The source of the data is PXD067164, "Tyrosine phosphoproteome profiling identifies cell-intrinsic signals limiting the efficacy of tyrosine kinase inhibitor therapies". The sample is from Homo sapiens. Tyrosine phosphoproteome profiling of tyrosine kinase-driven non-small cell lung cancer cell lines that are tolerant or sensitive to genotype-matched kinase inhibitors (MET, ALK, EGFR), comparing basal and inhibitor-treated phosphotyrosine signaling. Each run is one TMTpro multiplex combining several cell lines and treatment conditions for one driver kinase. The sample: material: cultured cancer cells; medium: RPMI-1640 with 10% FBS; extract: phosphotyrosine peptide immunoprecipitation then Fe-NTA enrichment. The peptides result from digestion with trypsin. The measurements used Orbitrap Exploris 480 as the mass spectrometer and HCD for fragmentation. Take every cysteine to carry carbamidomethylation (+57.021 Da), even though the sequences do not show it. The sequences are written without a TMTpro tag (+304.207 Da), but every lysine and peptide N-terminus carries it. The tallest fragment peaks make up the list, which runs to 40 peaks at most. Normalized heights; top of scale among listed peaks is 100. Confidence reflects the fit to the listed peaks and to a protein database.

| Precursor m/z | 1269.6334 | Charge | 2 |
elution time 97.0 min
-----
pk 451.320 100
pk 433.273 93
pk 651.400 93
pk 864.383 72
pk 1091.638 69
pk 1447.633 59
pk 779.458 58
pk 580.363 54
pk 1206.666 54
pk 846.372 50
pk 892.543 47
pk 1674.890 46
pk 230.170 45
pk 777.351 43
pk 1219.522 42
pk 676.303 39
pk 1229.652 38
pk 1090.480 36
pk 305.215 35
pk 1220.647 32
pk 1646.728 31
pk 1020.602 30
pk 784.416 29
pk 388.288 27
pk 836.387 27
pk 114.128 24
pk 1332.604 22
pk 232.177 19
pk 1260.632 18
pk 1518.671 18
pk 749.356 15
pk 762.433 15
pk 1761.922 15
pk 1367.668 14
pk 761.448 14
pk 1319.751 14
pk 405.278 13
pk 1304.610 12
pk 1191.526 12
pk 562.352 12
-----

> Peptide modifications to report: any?
Yes, it carries phosphorylation on Y2.

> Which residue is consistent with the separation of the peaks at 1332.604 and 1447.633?
It works out to 115.029, which fits aspartate (D) (residue mass 115.027).

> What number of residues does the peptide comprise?
The peptide is 16 residues long.

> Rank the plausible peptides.
QY[Phospho]TSPEEIDAQLQAEK, 0.99

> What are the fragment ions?
y1 at 451.32 | y2 at 580.36 | y3 at 651.40 | y4 at 779.46 | y5 at 892.54 | y6 at 1020.60 | y7 at 1091.64 | y8 at 1206.67 | y9 at 1319.75 | y12 at 1674.89 | y13 at 1761.92 | b1 at 433.27 | b2 at 676.30 | b3 at 777.35 | b4 at 864.38 | b6 at 1090.48 | b7 at 1219.52 | b8 at 1332.60 | b9 at 1447.63 | b10 at 1518.67 | b11 at 1646.73 | y2-H2O at 562.35 | y4-H2O at 761.45 | y4-NH3 at 762.43 | b4-H2O at 846.37 | a1 at 405.28 | a3 at 749.36 | a4 at 836.39 | a7 at 1191.53 | a8 at 1304.61 | precursor-H3PO4²⁺ at 1220.65 | precursor-H2O²⁺ at 1260.63 | tag ion at 305.22

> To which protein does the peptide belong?
28 kDa heat- and acid-stable phosphoprotein (PDAP1, Q13442), residues 16 to 31.

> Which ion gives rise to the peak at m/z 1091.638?
For m/z 1091.638, the assignment is y7: the last 7 residues (AQLQAEK), charge 1+.

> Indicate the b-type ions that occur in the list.
b1, b2, b3, b4, b6, b7, b8, b9, b10 and b11.